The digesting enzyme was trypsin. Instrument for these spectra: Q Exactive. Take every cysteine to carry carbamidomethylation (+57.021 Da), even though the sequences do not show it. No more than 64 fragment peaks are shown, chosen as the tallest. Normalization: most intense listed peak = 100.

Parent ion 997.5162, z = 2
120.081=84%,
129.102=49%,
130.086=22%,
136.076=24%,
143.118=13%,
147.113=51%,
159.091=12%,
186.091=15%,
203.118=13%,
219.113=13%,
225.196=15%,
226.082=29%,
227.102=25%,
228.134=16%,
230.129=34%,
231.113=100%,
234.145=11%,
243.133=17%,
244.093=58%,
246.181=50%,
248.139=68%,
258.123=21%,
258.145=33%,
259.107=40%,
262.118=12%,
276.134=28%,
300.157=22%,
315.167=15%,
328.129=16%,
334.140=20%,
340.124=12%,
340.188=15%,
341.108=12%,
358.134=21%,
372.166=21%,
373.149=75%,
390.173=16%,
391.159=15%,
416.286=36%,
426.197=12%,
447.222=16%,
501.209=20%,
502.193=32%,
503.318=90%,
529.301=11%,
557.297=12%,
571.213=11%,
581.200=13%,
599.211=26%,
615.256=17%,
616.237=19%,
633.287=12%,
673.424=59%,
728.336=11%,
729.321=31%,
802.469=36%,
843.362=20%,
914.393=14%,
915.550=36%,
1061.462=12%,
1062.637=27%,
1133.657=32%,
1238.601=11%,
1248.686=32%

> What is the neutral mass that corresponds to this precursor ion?
Result 1993.018 Da; calc: (m/z − 1.00728) × 2.

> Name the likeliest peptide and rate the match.
#1 QFNENLDAFLEGISGIVK 99%

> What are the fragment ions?
120.08 -> imm F, 129.10 -> y1-18, 130.09 -> y1-17, 147.11 -> y1, 219.11 -> internal AF, 226.08 -> internal NE-18, 228.13 -> internal NL, 243.13 -> internal LE, 244.09 -> internal NE, 246.18 -> y2, 248.14 -> a2, 258.12 -> b2-18, 258.15 -> internal GIS, 259.11 -> b2-17, 262.12 -> internal FN, 276.13 -> b2, 300.16 -> internal LDA, 315.17 -> internal GISG, 334.14 -> internal DAF, 340.12 -> internal NEN-18, 358.13 -> internal NEN, 372.17 -> b3-18, 373.15 -> b3-17, 390.17 -> b3, 391.16 -> internal FNE, 416.29 -> y4, 447.22 -> internal LDAF, 501.21 -> b4-18, 502.19 -> b4-17, 503.32 -> y5, 615.26 -> b5-18, 616.24 -> b5-17, 673.42 -> y7, 728.34 -> b6-18, 729.32 -> b6-17, 802.47 -> y8, 843.36 -> b7-18, 914.39 -> b8-18, 915.55 -> y9, 1061.46 -> b9-18, 1133.66 -> y11, 1248.69 -> y12

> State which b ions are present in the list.
b2 and b3.

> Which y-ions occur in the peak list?
y1, y2, y4, y5, y7, y8, y9, y11 and y12.